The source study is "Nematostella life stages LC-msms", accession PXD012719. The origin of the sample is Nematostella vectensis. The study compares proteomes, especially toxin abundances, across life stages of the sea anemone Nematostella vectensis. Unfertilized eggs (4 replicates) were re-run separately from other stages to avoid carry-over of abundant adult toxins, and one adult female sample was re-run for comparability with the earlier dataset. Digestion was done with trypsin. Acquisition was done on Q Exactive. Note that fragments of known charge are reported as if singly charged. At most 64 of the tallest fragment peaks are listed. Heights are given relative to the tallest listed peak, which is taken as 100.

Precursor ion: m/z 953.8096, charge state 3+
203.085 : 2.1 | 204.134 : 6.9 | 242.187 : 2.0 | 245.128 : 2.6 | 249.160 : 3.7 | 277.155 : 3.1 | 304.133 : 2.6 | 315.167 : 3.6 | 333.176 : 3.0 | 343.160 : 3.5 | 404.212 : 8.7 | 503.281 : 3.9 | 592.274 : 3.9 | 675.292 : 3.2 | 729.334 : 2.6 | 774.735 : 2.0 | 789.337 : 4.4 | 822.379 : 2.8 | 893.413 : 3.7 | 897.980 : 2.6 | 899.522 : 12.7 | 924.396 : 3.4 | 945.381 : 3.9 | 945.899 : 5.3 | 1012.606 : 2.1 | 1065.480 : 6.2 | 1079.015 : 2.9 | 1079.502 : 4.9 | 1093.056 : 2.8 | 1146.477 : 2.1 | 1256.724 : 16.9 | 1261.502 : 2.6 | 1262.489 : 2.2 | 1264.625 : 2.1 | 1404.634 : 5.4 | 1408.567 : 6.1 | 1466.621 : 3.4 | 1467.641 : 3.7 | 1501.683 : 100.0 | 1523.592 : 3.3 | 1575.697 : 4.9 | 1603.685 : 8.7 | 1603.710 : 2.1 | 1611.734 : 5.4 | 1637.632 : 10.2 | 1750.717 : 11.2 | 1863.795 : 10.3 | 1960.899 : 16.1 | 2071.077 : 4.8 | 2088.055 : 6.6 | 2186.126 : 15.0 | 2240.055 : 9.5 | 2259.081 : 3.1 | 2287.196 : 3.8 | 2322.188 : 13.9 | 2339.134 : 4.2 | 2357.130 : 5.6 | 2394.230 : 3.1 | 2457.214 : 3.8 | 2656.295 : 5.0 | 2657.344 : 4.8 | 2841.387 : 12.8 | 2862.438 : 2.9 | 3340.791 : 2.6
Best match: AMTYAHNYLGQTDHPFLPVTVVAEGK (almost certain)
Modified residues: none; Intensity explained: 39%; Bonds covered: 15 of 25; Protein: Gelsolin-like domain-containing protein (NEMVEDRAFT_v1g98476, A7RZ88); Protein positions: 314-339; Organism: Nematostella vectensis; Measured neutral mass: 2858.407 Da; Residues whose order the peaks leave open: A1-M2, Y4-A5, Y8-L9, G10-D13, P15-F16, P18-V19, T20-V21, G25-K26
Peak assignments:
| m/z | ion |
|---|---|
| 203.085 | b2 |
| 204.134 | y2 |
| 304.133 | b3 |
| 315.167 | y3-H2O |
| 333.176 | y3 |
| 404.212 | y4 |
| 503.281 | y5 |
| 675.292 | b6 |
| 789.337 | b7 |
| 897.980 | y17(2+) |
| 899.522 | y9 |
| 924.396 | b16(2+) |
| 1012.606 | y10 |
| 1065.480 | b9 |
| 1079.015 | b19(2+) |
| 1093.056 | y20(2+) |
| 1256.724 | y12 |
| 1466.621 | b13 |
| 1575.697 | a14 |
| 1603.685 | b14 |
| 1960.899 | b17 |
| 2071.077 | y19 |
| 2240.055 | b20-H2O |
| 2322.188 | y21 |
| 2339.134 | b21-H2O |
| 2357.130 | b21 |
| 2656.295 | b24 |
| 2657.344 | y24 |